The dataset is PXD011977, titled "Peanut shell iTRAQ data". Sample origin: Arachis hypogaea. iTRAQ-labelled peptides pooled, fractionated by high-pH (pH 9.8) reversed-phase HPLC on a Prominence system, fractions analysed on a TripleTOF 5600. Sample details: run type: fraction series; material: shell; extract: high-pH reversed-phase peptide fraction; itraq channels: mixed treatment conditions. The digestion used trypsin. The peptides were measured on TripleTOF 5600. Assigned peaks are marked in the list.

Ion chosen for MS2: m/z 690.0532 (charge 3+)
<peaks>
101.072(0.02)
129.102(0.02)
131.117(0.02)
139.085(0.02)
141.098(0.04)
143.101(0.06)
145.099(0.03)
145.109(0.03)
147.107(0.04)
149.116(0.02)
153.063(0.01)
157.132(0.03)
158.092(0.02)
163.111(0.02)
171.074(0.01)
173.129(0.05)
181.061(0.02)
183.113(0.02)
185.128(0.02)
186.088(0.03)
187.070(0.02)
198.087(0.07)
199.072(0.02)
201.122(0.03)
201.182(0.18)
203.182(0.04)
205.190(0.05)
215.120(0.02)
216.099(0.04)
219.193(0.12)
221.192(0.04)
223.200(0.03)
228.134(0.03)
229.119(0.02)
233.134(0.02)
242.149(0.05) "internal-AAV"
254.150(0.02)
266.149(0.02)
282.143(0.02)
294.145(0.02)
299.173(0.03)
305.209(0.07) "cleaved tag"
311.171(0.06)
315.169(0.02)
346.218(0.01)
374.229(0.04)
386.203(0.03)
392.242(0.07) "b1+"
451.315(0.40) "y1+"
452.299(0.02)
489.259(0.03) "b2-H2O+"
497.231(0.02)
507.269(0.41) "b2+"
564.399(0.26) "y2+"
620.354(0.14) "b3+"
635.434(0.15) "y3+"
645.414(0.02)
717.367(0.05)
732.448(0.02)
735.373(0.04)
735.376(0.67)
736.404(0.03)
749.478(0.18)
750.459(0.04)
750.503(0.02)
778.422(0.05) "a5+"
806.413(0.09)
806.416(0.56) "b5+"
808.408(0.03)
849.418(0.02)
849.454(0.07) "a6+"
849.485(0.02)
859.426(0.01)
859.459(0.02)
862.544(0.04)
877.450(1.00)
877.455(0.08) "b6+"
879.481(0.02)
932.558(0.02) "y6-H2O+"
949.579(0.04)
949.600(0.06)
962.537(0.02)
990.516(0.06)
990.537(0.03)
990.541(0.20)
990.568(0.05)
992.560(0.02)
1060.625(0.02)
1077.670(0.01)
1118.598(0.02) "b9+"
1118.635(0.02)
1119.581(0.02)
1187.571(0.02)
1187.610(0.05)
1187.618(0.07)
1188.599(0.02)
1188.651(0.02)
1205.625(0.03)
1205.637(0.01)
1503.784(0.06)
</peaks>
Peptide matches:
1) (itraq8)-SDIEGAAAVLDSAIK(itraq8) - 0.90
2) (itraq8)-SDIEGAAAVLSDAIK(itraq8) - 0.05
Modified residues: an iTRAQ 8-plex tag on the N-terminus and an iTRAQ 8-plex tag on K15
Elemental formula: C76[13C]14H154N22[15N]2O30
Share of listed intensity explained: 34%
Backbone bonds with an ion: 9 of 14
Measured neutral mass: 2067.138 Da
Peptide ends: one end was not made by the enzyme
Order not fixed by the main ion series: E4-G5, A7-V9, L10-S12